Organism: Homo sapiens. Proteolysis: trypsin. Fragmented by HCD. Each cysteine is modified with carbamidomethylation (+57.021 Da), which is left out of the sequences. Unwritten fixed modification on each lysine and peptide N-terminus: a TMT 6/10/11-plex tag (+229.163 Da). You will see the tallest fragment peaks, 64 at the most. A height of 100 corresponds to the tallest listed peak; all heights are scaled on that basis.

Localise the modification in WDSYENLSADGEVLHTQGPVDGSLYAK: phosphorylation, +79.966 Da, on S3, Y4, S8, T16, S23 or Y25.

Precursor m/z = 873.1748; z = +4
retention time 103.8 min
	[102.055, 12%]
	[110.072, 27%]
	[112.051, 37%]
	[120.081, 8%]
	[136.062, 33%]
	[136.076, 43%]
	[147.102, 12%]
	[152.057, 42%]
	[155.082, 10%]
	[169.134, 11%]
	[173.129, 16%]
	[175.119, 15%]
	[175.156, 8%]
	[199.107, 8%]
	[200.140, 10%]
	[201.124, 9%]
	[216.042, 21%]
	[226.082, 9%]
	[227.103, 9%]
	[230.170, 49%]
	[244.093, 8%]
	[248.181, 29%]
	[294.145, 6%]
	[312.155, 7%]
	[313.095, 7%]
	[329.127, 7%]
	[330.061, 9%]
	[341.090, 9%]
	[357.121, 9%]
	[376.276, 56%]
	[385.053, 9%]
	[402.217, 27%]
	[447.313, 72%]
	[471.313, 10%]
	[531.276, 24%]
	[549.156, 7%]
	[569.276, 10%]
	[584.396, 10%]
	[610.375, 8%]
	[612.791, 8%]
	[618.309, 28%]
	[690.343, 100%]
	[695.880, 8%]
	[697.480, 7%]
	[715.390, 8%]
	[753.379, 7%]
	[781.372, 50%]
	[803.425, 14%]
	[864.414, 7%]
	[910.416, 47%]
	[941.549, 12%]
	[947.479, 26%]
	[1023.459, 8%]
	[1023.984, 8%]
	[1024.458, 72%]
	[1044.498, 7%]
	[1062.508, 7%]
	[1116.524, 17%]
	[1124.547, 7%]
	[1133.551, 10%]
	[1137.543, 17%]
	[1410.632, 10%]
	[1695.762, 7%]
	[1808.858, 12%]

Evidence: y4 2+ at 402.217, y3 at 690.343 and y4 at 803.425. Fits Y25. Does not fit S23. The fragment evidence, y4 2+ at 402.217, y3 at 690.343 and b18 2+ at 1116.524, agrees with Y25 but not with T16. A fit to y4 2+ at 402.217, y3 at 690.343 and y6 at 947.479 is obtained with Y25 and not with S8. It sits on Y25: WDSYENLSADGEVLHTQGPVDGSLY(ph)AK.

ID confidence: near certain
Fragment annotation: 102.055 (imm E); 110.072 (imm H); 136.076 (imm Y); 155.082 (internal-GP); 173.129 (internal-LS-CO); 201.124 (internal-LS); 216.042 (imm Y(ph)); 226.082 (internal-EN-H2O); 230.170 (cleaved tag); 244.093 (internal-EN); 312.155 (internal-PVD); 329.127 (internal-LY(ph)-CO); 357.121 (internal-LY(ph)); 376.276 (y1); 402.217 (y4 2+); 447.313 (y2); 531.276 (b2); 618.309 (b3); 690.343 (y3); 753.379 (a4); 781.372 (b4); 803.425 (y4); 910.416 (b5); 947.479 (y6); 1023.984 (b16 2+); 1024.458 (b6); 1044.498 (y7-H2O); 1062.508 (y7); 1116.524 (b18 2+); 1124.547 (y19-H2O 2+); 1133.551 (y19 2+); 1137.543 (b7); 1410.632 (b10); 1695.762 (b13); 1808.858 (b14)